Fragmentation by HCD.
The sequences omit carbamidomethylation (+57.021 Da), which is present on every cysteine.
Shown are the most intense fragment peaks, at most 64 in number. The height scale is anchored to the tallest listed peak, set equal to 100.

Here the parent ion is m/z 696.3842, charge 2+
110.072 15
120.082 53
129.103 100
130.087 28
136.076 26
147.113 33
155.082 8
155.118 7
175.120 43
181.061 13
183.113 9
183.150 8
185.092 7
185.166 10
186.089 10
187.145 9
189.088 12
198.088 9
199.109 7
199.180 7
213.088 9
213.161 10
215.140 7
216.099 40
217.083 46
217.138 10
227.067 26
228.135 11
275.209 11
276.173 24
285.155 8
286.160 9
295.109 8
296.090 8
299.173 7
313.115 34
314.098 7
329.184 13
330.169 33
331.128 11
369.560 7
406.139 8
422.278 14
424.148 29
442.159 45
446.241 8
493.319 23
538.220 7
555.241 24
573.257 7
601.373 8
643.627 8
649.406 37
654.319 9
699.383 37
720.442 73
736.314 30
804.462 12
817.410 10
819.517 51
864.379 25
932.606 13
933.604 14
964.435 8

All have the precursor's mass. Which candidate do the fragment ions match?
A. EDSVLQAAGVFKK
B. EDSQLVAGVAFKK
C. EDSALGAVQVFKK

Select B (EDSQLVAGVAFKK). Matched fragment ions of the b and y series: 5 for A, 9 for B and 6 for C.

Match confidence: confident
Peak assignments: 129.103 = y1-H2O; 720.442 = y7; 120.082 = imm. F; 819.517 = y8; 217.083 = a2; 442.159 = b4-H2O; 649.406 = y6; 313.115 = int DSQ-H2O; 147.113 = y1; 130.087 = y1-NH3; 227.067 = b2-H2O; 555.241 = b5-H2O; 493.319 = y4; 422.278 = y3; 933.604 = y9 iso1; 329.184 = int SQL; 932.606 = y9; 275.209 = y2; 331.128 = int DSQ; 228.135 = int VAG; 654.319 = b6-H2O; 314.098 = b3-H2O; 573.257 = b5; 299.173 = int AGVA